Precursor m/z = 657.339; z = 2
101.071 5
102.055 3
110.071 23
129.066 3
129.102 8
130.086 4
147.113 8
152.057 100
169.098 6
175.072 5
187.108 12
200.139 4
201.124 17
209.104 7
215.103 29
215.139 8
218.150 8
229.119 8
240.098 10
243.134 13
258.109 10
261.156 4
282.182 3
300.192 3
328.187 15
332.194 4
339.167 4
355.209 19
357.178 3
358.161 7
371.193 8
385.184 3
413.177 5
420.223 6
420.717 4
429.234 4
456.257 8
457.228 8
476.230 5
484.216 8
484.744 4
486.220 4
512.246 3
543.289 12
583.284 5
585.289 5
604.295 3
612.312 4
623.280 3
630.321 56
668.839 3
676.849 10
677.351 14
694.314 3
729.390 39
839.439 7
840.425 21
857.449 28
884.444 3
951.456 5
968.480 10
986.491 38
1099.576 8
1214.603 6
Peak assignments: {"101.071": "imm. Q", "102.055": "imm. E", "110.071": "imm. H", "129.102": "y1-H2O", "130.086": "y1-NH3", "147.113": "y1", "175.072": "internal-SS", "187.108": "a2", "200.139": "y2-H2O", "201.124": "y2-NH3", "209.104": "internal-HA", "215.103": "b2", "215.139": "internal-IE-CO", "218.150": "y2", "229.119": "internal-DI", "240.098": "internal-EQ-H2O", "243.134": "internal-IE", "258.109": "internal-EQ", "300.192": "a3", "328.187": "b3", "339.167": "internal-EQV-H2O", "355.209": "y3", "357.178": "internal-EQV", "358.161": "internal-DIE", "371.193": "internal-IEQ", "413.177": "internal-SSTH", "420.223": "y8-H2O^2", "420.717": "y8-NH3^2", "429.234": "a4", "456.257": "y4", "457.228": "b4", "484.744": "y9-H2O^2", "486.220": "internal-DIEQ", "543.289": "y5", "585.289": "b5", "612.312": "y6-H2O", "630.321": "y6", "729.390": "y7", "839.439": "y8-H2O", "857.449": "y8", "968.480": "y9-H2O", "986.491": "y9", "1099.576": "y10", "1214.603": "y11"}
What it could be:
1. VDIEQVSSTHAK: 0.99
Modifications: none
Formula: C55H92N16O21
Monoisotopic mass: 1312.6623 Da
Intensity explained: 71%
Backbone bonds with an ion: 11 of 11
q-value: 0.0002
Precursor neutral mass: 1312.663 Da
Stretches of unproven order: none

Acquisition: Digestion of the proteins employed trypsin. Dissociation method: HCD.